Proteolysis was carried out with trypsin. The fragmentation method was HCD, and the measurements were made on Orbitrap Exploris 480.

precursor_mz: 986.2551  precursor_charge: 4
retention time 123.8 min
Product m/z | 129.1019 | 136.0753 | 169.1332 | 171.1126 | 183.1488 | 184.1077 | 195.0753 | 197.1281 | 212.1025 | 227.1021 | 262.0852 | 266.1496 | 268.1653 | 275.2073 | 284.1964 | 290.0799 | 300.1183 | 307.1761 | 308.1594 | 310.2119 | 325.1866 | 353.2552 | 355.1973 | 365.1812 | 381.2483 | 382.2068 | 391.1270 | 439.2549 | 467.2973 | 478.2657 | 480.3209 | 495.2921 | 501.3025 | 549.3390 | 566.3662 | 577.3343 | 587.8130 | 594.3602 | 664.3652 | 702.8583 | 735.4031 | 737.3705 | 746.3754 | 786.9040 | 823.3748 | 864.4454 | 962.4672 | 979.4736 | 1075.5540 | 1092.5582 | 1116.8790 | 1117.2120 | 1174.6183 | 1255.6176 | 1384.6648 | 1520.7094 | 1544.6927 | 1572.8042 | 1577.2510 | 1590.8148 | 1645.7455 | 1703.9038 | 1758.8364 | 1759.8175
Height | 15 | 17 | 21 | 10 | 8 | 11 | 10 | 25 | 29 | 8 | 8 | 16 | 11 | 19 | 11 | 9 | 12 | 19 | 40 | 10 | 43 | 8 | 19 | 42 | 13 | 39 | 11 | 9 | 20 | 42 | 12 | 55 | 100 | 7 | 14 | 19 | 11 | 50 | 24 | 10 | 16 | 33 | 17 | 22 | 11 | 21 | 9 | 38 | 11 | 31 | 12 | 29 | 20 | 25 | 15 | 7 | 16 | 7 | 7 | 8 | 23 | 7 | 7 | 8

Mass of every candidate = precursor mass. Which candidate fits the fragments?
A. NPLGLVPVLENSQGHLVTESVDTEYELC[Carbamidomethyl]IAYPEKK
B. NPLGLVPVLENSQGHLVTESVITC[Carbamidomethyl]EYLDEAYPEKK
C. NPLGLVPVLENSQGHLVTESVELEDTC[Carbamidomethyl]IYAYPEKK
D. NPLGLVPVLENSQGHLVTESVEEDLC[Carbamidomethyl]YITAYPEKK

Answer: B

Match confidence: 0.99
Explained peaks: 129.1019: y1-H2O, 136.0753: imm. Y, 169.1332: VP-CO internal, 171.1126: LG internal, 184.1077: a2, 195.0753: b2-NH3, 197.1281: VP internal, 212.1025: b2, 227.1021: PE internal, 262.0852: TC[Carbamidomethyl] internal, 268.1653: PLG internal, 275.2073: y2, 284.1964: LGL internal, 290.0799: C[Carbamidomethyl]E internal, 307.1761: b3-H2O, 308.1594: b3-NH3, 310.2119: LVP internal, 325.1866: b3, 355.1973: PEK internal, 365.1812: b4-NH3, 381.2483: PLGL internal, 382.2068: b4, 391.1270: TC[Carbamidomethyl]E internal, 439.2549: PVLE internal, 467.2973: a5, 478.2657: b5-NH3, 480.3209: PLGLV internal, 495.2921: b5, 501.3025: y4, 566.3662: a6, 577.3343: b6-NH3, 594.3602: b6, 664.3652: y5, 735.4031: y6, 823.3748: y13++, 864.4454: y7, 979.4736: y8, 1092.5582: y9, 1116.8790: y29+++, 1117.2120: y29+++ 13C, 1255.6176: y10, 1384.6648: y11, 1544.6927: y12, 1645.7455: y13, 1758.8364: y14